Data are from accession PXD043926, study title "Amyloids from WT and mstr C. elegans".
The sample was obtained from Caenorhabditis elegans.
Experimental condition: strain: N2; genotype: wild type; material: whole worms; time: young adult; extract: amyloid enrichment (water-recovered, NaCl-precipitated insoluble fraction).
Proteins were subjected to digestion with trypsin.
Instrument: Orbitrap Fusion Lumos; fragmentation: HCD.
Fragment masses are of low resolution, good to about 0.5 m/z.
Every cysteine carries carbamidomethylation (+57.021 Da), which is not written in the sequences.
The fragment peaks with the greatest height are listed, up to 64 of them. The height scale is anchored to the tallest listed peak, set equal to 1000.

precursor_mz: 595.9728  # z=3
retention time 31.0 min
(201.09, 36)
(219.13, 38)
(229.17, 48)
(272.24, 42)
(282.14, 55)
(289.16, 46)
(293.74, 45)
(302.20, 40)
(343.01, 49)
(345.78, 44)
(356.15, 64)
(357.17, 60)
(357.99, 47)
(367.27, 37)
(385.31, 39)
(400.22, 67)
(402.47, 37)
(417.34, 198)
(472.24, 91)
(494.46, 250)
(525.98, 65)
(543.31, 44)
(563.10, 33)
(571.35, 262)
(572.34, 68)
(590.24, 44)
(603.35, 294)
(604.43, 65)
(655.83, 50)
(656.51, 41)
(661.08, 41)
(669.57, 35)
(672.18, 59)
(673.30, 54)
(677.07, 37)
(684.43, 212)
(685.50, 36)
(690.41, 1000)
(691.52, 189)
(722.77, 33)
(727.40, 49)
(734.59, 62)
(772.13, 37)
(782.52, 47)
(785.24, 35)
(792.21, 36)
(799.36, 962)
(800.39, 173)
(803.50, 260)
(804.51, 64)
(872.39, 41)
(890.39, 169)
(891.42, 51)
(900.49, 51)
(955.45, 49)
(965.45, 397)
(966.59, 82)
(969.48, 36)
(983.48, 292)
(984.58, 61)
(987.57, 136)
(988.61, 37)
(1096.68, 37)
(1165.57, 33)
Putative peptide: RWEVLDPSISWQNR, firm
Calculated monoisotopic mass: 1784.8958 Da
Precursor error: +0.4 ppm
Intensity explained: 76%
Protein: Protein unc-87 (unc-87, P37806)
Observed mass: 1784.897 Da
Cleavage: one end was not made by the enzyme
Order not shown by the fragments: R1-E3, N13-R14
Fragment ions: 289.16 = y2, 302.20 = y4 2+, 417.34 = y3, 472.24 = b3, 494.46 = y8 2+, 571.35 = b4, 572.34 = b4 M+1, 603.35 = y4, 604.43 = y4 M+1, 684.43 = b5, 690.41 = y5, 691.52 = y5 M+1, 782.52 = b6-NH3, 799.36 = b6, 800.39 = b6 M+1, 803.50 = y6, 804.51 = y6 M+1, 890.39 = y7, 891.42 = y7 M+1, 965.45 = b8-H2O, 966.59 = b8-H2O M+1, 983.48 = b8, 984.58 = b8 M+1, 987.57 = y8, 988.61 = y8 M+1, 1096.68 = b9